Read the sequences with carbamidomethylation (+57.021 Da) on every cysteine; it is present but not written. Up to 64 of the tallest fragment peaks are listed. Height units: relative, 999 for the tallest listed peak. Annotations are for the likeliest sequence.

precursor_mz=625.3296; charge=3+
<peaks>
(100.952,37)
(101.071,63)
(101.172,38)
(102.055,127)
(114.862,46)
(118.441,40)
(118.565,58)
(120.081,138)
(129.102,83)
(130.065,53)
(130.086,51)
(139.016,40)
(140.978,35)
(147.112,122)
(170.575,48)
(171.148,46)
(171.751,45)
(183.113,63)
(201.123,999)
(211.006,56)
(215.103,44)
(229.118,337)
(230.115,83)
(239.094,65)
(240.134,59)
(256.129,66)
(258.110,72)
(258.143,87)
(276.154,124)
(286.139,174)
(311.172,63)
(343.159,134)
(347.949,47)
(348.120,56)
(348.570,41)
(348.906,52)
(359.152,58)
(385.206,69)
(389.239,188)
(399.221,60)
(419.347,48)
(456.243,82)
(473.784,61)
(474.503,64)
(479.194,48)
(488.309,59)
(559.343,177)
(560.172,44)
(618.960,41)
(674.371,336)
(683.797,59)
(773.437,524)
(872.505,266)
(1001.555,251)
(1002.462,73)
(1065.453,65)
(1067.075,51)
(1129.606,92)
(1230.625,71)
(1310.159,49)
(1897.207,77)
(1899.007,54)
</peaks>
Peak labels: 201.123 = a2, 773.437 = y7, 229.118 = b2, 674.371 = y6, 872.505 = y8, 1001.555 = y9, 389.239 = y3, 559.343 = y5, 286.139 = b3, 343.159 = b4, 102.055 = Imm-E, 276.154 = y2, 147.112 = y1, 1129.606 = y10, 258.143 = a3, 129.102 = y1-H2O, 230.115 = TQ internal, 456.243 = b5, 1002.462 = b10, 258.110 = QE internal, 385.206 = VVDA internal, 101.071 = Imm-Q, 399.221 = DAVL internal, 488.309 = y4, 359.152 = TQE internal, 130.086 = y1-NH3, 215.103 = VD internal
Match: DLGGLSTTQEVVDAVLEK (confidence 99%)
Modifications: none; Chemical formula: C80H136N20O31; Calculated monoisotopic mass: 1872.9680 Da; Matched intensity: 71%; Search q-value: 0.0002; Organism: Marchantia polymorpha; Precursor neutral mass: 1872.967 Da; Residues the ladder does not order: D1-L2, S6-T8

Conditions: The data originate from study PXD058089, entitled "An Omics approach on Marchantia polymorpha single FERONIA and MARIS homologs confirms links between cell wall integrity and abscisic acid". Sample: Marchantia polymorpha. Sample conditions: run type: fraction series; material: thallus with rhizoids; pooled conditions: Tak-1, Tak-2, Mpfer-1, Mpmri-1; extract: strong cation exchange fractionation; fraction: SCX fraction 6. For digestion, trypsin was used. The instrument was Q Exactive Plus, and the fragmentation method was HCD.